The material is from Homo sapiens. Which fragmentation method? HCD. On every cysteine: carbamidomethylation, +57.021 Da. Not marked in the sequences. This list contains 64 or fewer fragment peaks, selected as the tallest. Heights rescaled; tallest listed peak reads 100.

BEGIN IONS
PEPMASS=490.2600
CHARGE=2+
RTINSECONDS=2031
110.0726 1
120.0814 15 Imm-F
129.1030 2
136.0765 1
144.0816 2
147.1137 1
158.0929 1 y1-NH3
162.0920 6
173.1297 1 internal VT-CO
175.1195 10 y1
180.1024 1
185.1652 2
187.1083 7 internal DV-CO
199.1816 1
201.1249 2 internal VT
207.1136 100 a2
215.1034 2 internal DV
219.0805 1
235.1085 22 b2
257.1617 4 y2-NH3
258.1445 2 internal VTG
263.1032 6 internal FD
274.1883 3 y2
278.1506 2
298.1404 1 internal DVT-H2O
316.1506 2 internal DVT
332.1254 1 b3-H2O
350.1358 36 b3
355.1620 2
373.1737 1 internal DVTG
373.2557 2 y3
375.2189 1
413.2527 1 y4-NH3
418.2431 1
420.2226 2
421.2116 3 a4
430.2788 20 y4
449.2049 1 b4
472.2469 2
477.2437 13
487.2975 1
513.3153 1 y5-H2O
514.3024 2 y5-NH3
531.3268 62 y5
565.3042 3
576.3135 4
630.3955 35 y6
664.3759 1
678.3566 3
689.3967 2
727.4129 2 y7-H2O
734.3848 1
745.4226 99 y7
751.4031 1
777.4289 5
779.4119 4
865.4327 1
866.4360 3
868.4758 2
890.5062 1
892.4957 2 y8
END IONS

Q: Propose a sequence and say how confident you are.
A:
1. SFDVTGVVR (prob. 90%)